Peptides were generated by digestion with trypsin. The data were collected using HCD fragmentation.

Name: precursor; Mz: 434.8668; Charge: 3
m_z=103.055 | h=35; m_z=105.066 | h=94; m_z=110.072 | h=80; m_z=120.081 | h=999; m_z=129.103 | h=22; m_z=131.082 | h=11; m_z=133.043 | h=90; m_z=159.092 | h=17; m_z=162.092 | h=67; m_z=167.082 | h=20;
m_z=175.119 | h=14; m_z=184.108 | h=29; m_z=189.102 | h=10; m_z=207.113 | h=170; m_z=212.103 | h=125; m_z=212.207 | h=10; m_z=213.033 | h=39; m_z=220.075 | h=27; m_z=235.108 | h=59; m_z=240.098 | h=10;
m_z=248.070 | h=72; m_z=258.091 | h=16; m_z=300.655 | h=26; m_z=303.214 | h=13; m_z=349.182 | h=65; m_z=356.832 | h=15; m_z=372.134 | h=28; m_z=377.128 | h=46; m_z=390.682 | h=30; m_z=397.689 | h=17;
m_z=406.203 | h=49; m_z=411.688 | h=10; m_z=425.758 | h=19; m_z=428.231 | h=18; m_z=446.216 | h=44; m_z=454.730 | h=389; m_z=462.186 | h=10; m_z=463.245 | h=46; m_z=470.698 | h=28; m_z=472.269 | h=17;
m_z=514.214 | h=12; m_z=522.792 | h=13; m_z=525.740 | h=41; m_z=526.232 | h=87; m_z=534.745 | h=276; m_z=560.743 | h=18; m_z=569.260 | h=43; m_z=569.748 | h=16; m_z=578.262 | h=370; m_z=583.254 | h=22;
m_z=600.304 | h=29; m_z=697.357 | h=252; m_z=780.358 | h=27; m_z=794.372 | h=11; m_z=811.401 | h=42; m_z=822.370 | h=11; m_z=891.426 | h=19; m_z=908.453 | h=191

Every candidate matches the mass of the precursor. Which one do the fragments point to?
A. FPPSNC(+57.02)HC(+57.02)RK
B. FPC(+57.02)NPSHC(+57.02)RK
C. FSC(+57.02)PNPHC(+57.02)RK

FSC(+57.02)PNPHC(+57.02)RK (C). Matched b and y ions: 5 for A, 5 for B and 13 for C.

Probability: 99%
Ion assignments:
ion	m/z
y2	303.21
y3	463.25
y4	600.30
y4++	300.66
y5	697.36
y5++	349.18
y6	811.40
y6++	406.20
y7	908.45
y7++	454.73
y8++	534.75
y8+++	356.83
y9++	578.26
b2	235.11
y1-H2O	129.10
y3-NH3	446.22
y6-NH3	794.37
y6-NH3++	397.69
y7-NH3	891.43
y8-NH3++	526.23
y9-H2O++	569.26
b3-H2O	377.13
a2	207.11
int(PN-CO)	184.11
int(PN)	212.10
int(SC(+57.02)-CO)	220.08
int(SC(+57.02))	248.07
int(C(+57.02)P)	258.09
int(C(+57.02)PN)	372.13
Imm-H	110.07
Imm-F	120.08
Imm-C(cam)	133.04